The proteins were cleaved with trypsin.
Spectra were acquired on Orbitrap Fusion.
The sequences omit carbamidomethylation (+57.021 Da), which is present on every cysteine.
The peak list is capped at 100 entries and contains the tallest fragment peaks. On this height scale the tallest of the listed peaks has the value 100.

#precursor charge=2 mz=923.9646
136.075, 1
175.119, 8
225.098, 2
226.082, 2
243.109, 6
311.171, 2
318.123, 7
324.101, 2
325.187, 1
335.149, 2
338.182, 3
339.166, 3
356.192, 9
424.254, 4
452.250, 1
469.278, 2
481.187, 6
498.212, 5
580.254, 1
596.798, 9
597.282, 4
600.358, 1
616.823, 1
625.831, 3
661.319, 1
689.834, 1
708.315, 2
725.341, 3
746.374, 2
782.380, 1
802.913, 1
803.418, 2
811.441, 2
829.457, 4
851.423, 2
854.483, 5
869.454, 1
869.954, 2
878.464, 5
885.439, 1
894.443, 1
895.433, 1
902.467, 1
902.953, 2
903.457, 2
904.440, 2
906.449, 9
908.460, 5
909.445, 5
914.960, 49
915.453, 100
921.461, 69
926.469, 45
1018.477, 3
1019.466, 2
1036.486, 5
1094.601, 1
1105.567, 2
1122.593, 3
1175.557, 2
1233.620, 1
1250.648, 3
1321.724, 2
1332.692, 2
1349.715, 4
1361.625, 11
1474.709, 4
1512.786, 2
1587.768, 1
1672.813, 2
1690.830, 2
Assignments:
m/z 175.12: y1
m/z 335.15: y2
m/z 498.21: y3
m/z 597.28: y4
m/z 725.34: y5
m/z 921.46: y7
m/z 1036.49: y8
m/z 596.80: y9(2+)
m/z 661.32: y10(2+)
m/z 689.83: y11(2+)
m/z 746.37: y12(2+)
m/z 802.91: y13(2+)
m/z 243.11: b2
m/z 356.19: b3
m/z 469.28: b4
m/z 811.44: b7
m/z 926.47: b8
m/z 1122.59: b10
m/z 1250.65: b11
m/z 625.83: b11(2+)
m/z 1349.72: b12
m/z 1512.79: b13
m/z 1672.81: b14
m/z 318.12: y2-NH3
m/z 481.19: y3-NH3
m/z 580.25: y4-NH3
m/z 708.32: y5-NH3
m/z 904.44: y7-NH3
m/z 1018.48: y8-H2O
m/z 1019.47: y8-NH3
m/z 1175.56: y9-NH3
m/z 1361.63: y11-NH3
m/z 1474.71: y12-NH3
m/z 851.42: y14-NH3(2+)
m/z 225.10: b2-H2O
m/z 226.08: b2-NH3
m/z 338.18: b3-H2O
m/z 339.17: b3-NH3
m/z 452.25: b4-NH3
m/z 908.46: b8-H2O
m/z 909.45: b8-NH3
m/z 1105.57: b10-NH3
m/z 1233.62: b11-NH3
m/z 616.82: b11-H2O(2+)
m/z 1332.69: b12-NH3
m/z 1094.60: a10
m/z 1321.72: a12
m/z 914.96: parent-H2O(2+)
m/z 915.45: parent-NH3(2+)
m/z 324.10: int. YC
m/z 325.19: int. PVQ
m/z 424.25: int. PVQV
m/z 136.08: immonium Y
m/z 803.42: y13(2+)+i
Best candidate: QNLIGERDPVQVYCR (confidence 99%)
Mods: only the fixed ones | Chemical formula: C78H127N25O25S | Calculated mass: 1845.9156 Da | Mass error: -0.5 ppm | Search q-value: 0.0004 | Observed mass: 1845.915 Da